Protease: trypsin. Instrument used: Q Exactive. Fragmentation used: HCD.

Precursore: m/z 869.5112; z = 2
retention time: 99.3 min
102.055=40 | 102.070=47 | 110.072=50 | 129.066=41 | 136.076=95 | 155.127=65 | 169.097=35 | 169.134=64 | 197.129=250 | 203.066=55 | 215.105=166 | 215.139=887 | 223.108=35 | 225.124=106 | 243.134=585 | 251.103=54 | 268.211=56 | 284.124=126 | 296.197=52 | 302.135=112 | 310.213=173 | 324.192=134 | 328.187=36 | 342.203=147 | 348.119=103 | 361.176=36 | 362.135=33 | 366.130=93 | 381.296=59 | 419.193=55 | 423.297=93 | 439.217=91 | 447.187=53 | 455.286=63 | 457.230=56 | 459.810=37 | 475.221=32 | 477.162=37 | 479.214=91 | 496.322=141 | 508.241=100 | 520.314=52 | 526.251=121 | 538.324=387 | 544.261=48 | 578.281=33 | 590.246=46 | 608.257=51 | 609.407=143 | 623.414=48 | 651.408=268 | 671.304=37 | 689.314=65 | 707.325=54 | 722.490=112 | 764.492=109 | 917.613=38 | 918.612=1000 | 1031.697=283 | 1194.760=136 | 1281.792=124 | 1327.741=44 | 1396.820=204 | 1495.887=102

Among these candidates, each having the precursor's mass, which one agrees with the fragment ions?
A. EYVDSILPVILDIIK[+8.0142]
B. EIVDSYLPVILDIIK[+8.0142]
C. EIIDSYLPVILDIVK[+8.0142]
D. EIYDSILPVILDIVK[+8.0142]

Candidate B. Ion matches (b and y): 10 for A, 18 for B, 3 for C and 5 for D.

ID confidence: 99%
Interpreted peaks:
102.055  a1
136.076  immonium Y
155.127  y1
169.134  internal-PV-CO
197.129  internal-PV
203.066  internal-DS
215.139  a2
223.108  internal-SY-CO
225.124  b2-H2O
243.134  b2
251.103  internal-SY
268.211  y2
284.124  internal-VDS-H2O
302.135  internal-VDS
310.213  internal-LPV
324.192  b3-H2O
328.187  internal-IVD
342.203  b3
348.119  internal-DSY-H2O
366.130  internal-DSY
381.296  y3
423.297  internal-LPVI
439.217  b4-H2O
455.286  internal-ILDI
457.230  b4
459.810  y8 2+
479.214  internal-DSYL
496.322  y4
526.251  b5-H2O
538.324  internal-PVILD
544.261  b5
609.407  y5
651.408  internal-PVILDI
689.314  b6-H2O
707.325  b6
722.490  y6
918.612  y8
1031.697  y9
1194.760  y10
1281.792  y11
1396.820  y12
1495.887  y13